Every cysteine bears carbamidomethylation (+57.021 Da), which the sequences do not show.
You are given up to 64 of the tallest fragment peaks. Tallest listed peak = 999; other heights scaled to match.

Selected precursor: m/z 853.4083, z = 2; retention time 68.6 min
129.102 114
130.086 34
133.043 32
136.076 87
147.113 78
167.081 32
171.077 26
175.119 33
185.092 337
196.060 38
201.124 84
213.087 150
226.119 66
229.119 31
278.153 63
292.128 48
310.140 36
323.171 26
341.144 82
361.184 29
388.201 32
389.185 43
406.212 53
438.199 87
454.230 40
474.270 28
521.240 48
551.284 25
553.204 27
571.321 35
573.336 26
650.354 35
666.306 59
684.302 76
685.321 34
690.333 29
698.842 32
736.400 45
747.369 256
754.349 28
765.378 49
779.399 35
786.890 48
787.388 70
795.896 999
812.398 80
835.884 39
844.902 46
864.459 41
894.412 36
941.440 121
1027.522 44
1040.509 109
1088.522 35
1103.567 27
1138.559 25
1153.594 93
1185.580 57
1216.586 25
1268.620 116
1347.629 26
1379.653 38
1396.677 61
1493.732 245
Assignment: DPPQDLVEKYDQMK, 99%
Mods: none
Molecular formula: C74H116N18O26S
Theoretical neutral mass: 1704.8029 Da
Explained intensity: 86%
Bonds covered: 13 of 13
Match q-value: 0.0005
Organism: Dicentrarchus labrax
Measured neutral mass: 1704.802 Da
Termini: one end was not made by the enzyme
Order taken from the database: none
Matched peaks:
129.102 114 y1-H2O
130.086 34 y1-NH3
133.043 32 unassigned
136.076 87 immonium Y
147.113 78 y1
167.081 32 unassigned
171.077 26 unassigned
175.119 33 unassigned
185.092 337 a2
196.060 38 unassigned
201.124 84 internal DL-CO
213.087 150 b2
226.119 66 internal PQ
229.119 31 internal DL
278.153 63 y2
292.128 48 b3-H2O
310.140 36 b3
323.171 26 internal PPQ
341.144 82 internal PQD
361.184 29 unassigned
388.201 32 y3-H2O
389.185 43 y3-NH3
406.212 53 y3
438.199 87 b4
454.230 40 internal PQDL
474.270 28 unassigned
521.240 48 y4
551.284 25 internal PPQDL
553.204 27 unassigned
571.321 35 unassigned
573.336 26 unassigned
650.354 35 internal PPQDLV
666.306 59 b6
684.302 76 y5
685.321 34 unassigned
690.333 29 y11-NH3^2
698.842 32 y11^2
736.400 45 unassigned
747.369 256 y12^2
754.349 28 unassigned
765.378 49 b7
779.399 35 unassigned
786.890 48 y13-H2O^2
787.388 70 y13-NH3^2
795.896 999 y13^2
812.398 80 y6
835.884 39 unassigned
844.902 46 precursor-NH3^2
864.459 41 unassigned
894.412 36 b8
941.440 121 y7
1027.522 44 unassigned
1040.509 109 y8
1088.522 35 unassigned
1103.567 27 unassigned
1138.559 25 unassigned
1153.594 93 y9
1185.580 57 b10
1216.586 25 unassigned
1268.620 116 y10
1347.629 26 unassigned
1379.653 38 y11-NH3
1396.677 61 y11
1493.732 245 y12

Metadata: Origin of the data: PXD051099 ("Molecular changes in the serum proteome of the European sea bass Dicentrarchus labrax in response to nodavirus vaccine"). The sample was sourced from Dicentrarchus labrax. Conditions of this sample: material: blood serum. Proteins were subjected to digestion with trypsin. Data acquired on Orbitrap Exploris 480.